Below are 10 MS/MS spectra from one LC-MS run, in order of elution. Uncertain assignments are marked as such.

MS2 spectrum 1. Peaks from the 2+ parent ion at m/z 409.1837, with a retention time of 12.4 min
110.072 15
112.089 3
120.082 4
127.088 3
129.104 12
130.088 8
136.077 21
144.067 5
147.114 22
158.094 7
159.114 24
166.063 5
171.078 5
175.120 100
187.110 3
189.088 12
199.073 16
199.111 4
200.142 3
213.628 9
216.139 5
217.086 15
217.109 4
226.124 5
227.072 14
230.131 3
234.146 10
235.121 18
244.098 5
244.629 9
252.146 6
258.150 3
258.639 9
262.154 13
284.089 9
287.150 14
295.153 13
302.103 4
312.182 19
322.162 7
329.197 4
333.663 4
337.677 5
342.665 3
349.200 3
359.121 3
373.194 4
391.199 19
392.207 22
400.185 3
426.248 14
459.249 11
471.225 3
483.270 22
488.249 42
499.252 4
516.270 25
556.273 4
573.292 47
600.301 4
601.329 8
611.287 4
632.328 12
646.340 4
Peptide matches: {"EDGGFRH": 0.90}
Elemental formula: C34H48N12O12; Error: +1.7 ppm; Cleavages seen: 4 of 6; Termini: one end was not made by the enzyme
Fragment annotation: 312.182 y2 +RH; 459.249 y3 +F; 516.270 y4 +G; 258.639 y4++; 573.292 y5 +G; 287.150 y5++; 302.103 b3 +EDG; 359.121 b4 +G; 295.153 y2-NH3; 284.089 b3-H2O; 110.072 imm. H; 112.089 imm. R-NH3; 120.082 imm. F

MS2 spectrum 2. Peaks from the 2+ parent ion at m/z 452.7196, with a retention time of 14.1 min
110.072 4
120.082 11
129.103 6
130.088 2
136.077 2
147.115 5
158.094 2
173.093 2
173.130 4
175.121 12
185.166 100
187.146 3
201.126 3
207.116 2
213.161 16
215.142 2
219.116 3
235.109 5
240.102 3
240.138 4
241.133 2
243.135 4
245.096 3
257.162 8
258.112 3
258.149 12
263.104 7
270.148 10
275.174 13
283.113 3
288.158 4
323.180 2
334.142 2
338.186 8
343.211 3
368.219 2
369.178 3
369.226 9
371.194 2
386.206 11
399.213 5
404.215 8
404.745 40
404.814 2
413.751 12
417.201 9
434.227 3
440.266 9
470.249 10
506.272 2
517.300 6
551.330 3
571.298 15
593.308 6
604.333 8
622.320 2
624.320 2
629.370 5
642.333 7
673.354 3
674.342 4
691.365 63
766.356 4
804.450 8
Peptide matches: {"(fo)-SFATASHR": 0.75, "S(fo)FATASHR": 0.15}
The doubt is over which residue is modified.
Fragment annotation for the first candidate: 175.121 y1 +R; 399.213 y3 +SH; 470.249 y4 +A; 571.298 y5 +T; 642.333 y6 +A; 263.104 b2 +(fo)-SF; 334.142 b3 +A; 158.094 y1-NH3; 624.320 y6-H2O; 386.206 y7-H2O++; 245.096 b2-H2O; 235.109 a2; 110.072 imm. H; 120.082 imm. F

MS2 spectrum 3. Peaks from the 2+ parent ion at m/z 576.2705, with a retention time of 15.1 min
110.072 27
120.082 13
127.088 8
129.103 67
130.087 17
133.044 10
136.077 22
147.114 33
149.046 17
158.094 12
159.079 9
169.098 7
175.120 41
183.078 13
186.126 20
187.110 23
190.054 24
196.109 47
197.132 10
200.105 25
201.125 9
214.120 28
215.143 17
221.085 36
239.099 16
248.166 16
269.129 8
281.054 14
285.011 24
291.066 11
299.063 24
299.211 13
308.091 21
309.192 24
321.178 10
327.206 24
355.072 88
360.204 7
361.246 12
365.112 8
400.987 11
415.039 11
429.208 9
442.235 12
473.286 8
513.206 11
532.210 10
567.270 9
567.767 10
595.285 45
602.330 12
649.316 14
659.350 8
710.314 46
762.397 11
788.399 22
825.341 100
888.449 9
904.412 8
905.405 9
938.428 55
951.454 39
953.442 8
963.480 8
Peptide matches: {"(fo)-GKLDDYQER": 0.85}
Elemental formula: C48H74N14O19; Error: +0.9 ppm; Cleavages seen: 5 of 8
Fragment annotation: 175.120 y1 +R; 595.285 y4 +YQE; 710.314 y5 +D; 825.341 y6 +D; 938.428 y7 +L; 214.120 b2 +(fo)-GK; 327.206 b3 +L; 442.235 b4 +D; 158.094 y1-NH3; 196.109 b2-H2O; 309.192 b3-H2O; 186.126 a2; 299.211 a3; 567.270 p-H2O++; 136.077 imm. Y; 567.767 p-H2O++ isotope

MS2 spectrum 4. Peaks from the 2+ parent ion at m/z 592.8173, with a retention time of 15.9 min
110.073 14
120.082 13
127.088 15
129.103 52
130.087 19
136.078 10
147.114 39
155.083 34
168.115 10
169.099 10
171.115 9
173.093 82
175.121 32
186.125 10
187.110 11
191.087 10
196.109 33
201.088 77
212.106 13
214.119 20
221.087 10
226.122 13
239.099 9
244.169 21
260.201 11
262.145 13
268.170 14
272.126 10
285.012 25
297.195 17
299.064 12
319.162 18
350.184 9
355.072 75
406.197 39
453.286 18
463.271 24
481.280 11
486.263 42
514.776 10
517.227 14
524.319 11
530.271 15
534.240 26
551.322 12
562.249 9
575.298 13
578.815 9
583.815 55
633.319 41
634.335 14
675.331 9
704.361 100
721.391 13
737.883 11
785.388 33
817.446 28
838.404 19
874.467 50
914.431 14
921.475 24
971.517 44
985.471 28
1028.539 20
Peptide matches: {"(fo)-KGPGLAVQSGDK": 0.80, "K(fo)GPGLAVQSGDK": 0.10}
The doubt is over which residue is modified.
Fragment annotation for the first candidate: 147.114 y1 +K; 319.162 y3 +GD; 406.197 y4 +S; 633.319 y6 +VQ; 704.361 y7 +A; 817.446 y8 +L; 874.467 y9 +G; 971.517 y10 +P; 486.263 y10++; 1028.539 y11 +G; 514.776 y11++; 214.119 b2 +(fo)-KG; 481.280 b5 +PGL; 130.087 y1-NH3; 517.227 y5-NH3; 196.109 b2-H2O; 350.184 b4-H2O; 463.271 b5-H2O; 129.103 a1; 186.125 a2; 453.286 a5; 583.815 p-H2O++; 127.088 internal-GP-CO; 155.083 internal-GP; 171.115 internal-GL; 212.106 internal-GPG

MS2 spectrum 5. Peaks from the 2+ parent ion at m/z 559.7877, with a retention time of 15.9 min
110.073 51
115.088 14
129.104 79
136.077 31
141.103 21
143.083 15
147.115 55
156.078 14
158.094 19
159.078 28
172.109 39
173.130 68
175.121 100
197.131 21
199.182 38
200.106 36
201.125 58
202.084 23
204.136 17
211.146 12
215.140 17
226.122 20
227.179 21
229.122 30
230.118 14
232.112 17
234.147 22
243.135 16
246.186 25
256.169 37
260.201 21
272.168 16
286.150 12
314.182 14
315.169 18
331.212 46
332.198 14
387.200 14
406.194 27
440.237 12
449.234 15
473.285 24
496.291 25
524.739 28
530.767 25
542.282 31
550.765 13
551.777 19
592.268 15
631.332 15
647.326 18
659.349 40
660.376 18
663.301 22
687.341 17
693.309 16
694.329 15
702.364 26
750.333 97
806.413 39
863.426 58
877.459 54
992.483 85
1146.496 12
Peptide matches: {"AAIISAE(cam)GDSK": 0.65, "AAIISAEGD(cam)SK": 0.10}
The doubt is over which residue is modified.
Fragment annotation for the first candidate: 147.115 y1 +K; 234.147 y2 +S; 406.194 y4 +GD; 592.268 y5 +E(cam); 663.301 y6 +A; 750.333 y7 +S; 863.426 y8 +I; 143.083 b2 +AA; 256.169 b3 +I; 129.104 y1-H2O; 115.088 a2

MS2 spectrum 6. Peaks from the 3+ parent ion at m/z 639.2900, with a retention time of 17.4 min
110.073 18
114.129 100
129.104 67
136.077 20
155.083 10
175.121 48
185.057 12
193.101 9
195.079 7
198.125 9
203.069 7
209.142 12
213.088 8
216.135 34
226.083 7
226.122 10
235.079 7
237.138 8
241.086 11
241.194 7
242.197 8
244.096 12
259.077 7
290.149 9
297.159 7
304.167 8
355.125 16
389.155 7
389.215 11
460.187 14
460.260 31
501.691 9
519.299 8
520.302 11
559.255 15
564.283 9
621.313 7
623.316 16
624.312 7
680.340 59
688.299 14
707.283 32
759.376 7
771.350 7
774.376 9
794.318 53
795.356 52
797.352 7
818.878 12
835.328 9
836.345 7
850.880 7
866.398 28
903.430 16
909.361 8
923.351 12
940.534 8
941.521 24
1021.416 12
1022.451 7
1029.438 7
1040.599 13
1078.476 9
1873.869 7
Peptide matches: {"SKPGAAM(diox)VEM(ox)ADGYAVDR": 0.85}
Elemental formula: C78H126N22O30S2; Error: +1.6 ppm; Cleavages seen: 11 of 17
Fragment annotation: 175.121 y1 +R; 290.149 y2 +D; 389.215 y3 +V; 460.260 y4 +A; 623.316 y5 +Y; 680.340 y6 +G; 795.356 y7 +D; 866.398 y8 +A; 850.880 y16++; 216.135 b2 +SK; 774.376 b8; 903.430 b9 +E; 198.125 b2-H2O; 244.096 internal-ADG; 297.159 internal-PGAA; 460.187 internal-PGAAM(diox); 559.255 internal-PGAAM(diox)V; 136.077 imm. Y

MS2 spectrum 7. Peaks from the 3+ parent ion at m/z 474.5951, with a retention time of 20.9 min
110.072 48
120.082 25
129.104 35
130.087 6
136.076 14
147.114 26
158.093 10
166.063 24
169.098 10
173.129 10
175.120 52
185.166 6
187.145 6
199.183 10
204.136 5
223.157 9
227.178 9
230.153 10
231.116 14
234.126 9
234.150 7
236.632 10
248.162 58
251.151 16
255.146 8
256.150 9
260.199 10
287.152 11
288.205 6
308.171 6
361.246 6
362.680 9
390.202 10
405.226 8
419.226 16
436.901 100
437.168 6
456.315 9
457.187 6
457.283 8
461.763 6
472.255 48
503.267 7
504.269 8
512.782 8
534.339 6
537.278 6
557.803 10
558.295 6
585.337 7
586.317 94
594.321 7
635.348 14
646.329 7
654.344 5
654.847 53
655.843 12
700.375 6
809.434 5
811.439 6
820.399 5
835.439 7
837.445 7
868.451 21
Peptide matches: {"IHFRPE(cam)LPAER": 0.70}
Fragment annotation: 175.120 y1 +R; 472.255 y4 +PAE; 236.632 y4++; 585.337 y5 +L; 868.451 y7 +PE(cam); 512.782 y8++ +R; 586.317 y9++ +F; 654.847 y10++ +H; 436.901 y10+++; 251.151 b2 +IH; 837.445 b6; 419.226 b6++; 158.093 y1-NH3; 504.269 y8-NH3++; 646.329 y10-NH3++; 223.157 a2; 169.098 internal-PA; 110.072 imm. H; 120.082 imm. F

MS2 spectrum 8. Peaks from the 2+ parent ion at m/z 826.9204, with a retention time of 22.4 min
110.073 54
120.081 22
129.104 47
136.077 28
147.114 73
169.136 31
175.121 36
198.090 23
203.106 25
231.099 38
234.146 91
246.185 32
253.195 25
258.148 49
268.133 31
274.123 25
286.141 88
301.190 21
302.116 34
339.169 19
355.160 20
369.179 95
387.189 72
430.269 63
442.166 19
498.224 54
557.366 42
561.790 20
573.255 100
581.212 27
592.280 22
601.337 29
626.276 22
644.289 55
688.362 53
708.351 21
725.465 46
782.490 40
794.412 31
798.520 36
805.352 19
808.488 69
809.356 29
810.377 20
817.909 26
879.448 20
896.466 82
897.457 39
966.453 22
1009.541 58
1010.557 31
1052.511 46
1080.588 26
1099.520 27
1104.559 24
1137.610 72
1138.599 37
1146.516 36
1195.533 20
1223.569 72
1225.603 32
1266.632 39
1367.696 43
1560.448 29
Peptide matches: {"(fo)-GSLTEGALAHSGNPVSK": 0.85}
Elemental formula: C69H113N21O26; Error: +5.9 ppm; Cleavages seen: 11 of 16
Fragment annotation: 147.114 y1 +K; 234.146 y2 +S; 430.269 y4 +PV; 601.337 y6 +GN; 688.362 y7 +S; 896.466 y9 +AH; 1009.541 y10 +L; 1080.588 y11 +A; 1137.610 y12 +G; 1266.632 y13 +E; 1367.696 y14 +T; 286.141 b3 +(fo)-GSL; 387.189 b4 +T; 573.255 b6 +EG; 644.289 b7 +A; 1052.511 b11; 1223.569 b13 +GN; 129.104 y1-H2O; 879.448 y9-NH3; 268.133 b3-H2O; 369.179 b4-H2O; 498.224 b5-H2O; 626.276 b7-H2O; 258.148 a3; 817.909 p-H2O++; 231.099 internal-TE; 110.073 imm. H

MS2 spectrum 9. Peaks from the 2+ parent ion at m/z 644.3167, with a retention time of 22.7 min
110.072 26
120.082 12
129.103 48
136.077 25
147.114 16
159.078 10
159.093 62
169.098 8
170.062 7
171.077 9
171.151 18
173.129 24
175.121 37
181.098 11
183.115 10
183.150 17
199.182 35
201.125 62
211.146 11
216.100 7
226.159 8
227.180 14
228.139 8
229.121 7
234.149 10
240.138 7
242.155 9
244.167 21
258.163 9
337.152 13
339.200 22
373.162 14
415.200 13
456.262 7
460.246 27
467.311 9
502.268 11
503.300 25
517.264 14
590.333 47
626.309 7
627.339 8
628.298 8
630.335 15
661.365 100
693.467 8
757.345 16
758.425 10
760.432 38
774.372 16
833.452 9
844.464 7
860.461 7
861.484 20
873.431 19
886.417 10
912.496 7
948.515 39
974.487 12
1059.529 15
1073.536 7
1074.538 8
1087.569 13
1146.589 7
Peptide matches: {"DIWVQE(cam)PESK": 0.45, "DIWVQEPE(cam)SK": 0.25}
The doubt is over which residue is modified.
Fragment annotation for the first candidate: 147.114 y1 +K; 234.149 y2 +S; 460.246 y4 +PE; 774.372 y6 +QE(cam); 873.431 y7 +V; 1059.529 y8 +W; 229.121 b2 +DI; 415.200 b3 +W; 129.103 y1-H2O; 628.298 y5-H2O; 757.345 y6-NH3; 201.125 a2; 159.093 imm. W

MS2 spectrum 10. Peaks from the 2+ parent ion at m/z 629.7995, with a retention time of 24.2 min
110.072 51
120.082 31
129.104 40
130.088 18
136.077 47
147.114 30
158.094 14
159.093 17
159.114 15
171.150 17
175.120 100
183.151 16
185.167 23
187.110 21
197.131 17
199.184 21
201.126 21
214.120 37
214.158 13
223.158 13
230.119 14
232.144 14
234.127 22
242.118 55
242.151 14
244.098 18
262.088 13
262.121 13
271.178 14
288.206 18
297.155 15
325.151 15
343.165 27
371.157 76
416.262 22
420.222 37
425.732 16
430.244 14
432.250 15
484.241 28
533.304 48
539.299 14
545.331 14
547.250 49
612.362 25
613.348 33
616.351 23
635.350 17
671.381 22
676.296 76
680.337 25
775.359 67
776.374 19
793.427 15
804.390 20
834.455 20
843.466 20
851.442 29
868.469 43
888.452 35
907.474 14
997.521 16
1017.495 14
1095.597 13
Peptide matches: {"(fo)-NVELVEGEEGR": 0.85}
Elemental formula: C51H83N15O22; Error: +0.6 ppm; Cleavages seen: 7 of 10
Fragment annotation: 175.120 y1 +R; 232.144 y2 +G; 547.250 y5 +GEE; 676.296 y6 +E; 775.359 y7 +V; 888.452 y8 +L; 1017.495 y9 +E; 242.118 b2 +(fo)-NV; 371.157 b3 +E; 484.241 b4 +L; 158.094 y1-NH3; 214.120 a2; 343.165 a3

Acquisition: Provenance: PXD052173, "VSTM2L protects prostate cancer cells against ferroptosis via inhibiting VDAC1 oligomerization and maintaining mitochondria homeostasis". organism=Homo sapiens. Experimental condition: strain: LNCaP; material: cells; health: prostate cancer; genotype: overexpression of Flag-VDAC1; treatment: anti-Flag pull-down of VDAC1; extract: anti-Flag immunoprecipitate, gel bands. For digestion, trypsin was used. Setup: Q Exactive HF, HCD.